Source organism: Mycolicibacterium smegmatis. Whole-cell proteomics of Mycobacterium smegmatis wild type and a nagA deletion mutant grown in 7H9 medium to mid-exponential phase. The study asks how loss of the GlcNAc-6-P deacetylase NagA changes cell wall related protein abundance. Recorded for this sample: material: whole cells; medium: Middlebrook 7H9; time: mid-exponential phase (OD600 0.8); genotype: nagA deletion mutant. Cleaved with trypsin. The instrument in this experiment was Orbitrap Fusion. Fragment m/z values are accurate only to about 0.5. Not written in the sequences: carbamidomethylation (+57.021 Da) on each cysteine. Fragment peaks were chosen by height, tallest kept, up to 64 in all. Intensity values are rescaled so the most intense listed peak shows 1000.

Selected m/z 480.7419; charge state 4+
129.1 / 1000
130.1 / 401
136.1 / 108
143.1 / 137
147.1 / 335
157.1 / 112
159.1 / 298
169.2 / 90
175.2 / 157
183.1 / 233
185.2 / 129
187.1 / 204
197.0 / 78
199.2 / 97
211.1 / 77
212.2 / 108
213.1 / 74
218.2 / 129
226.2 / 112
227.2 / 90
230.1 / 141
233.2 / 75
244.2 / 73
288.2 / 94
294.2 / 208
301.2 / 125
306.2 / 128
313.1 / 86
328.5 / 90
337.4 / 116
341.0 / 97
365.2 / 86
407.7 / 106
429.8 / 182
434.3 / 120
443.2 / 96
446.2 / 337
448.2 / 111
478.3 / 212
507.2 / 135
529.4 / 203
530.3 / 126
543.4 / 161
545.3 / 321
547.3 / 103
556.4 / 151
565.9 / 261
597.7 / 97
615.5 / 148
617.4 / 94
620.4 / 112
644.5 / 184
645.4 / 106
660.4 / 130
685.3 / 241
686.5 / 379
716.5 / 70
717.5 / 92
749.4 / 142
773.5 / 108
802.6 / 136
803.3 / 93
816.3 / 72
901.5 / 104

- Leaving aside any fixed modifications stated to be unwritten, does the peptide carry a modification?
  Nope.

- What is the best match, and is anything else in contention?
  1. AGETERDDALIRDPYAK (prob. 99%)

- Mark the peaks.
  129.1 b2
136.1 immonium Y
147.1 y1
218.2 y2
230.1 a3
478.3 y4
749.4 y6

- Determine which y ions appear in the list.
  y1, y2, y4 and y6.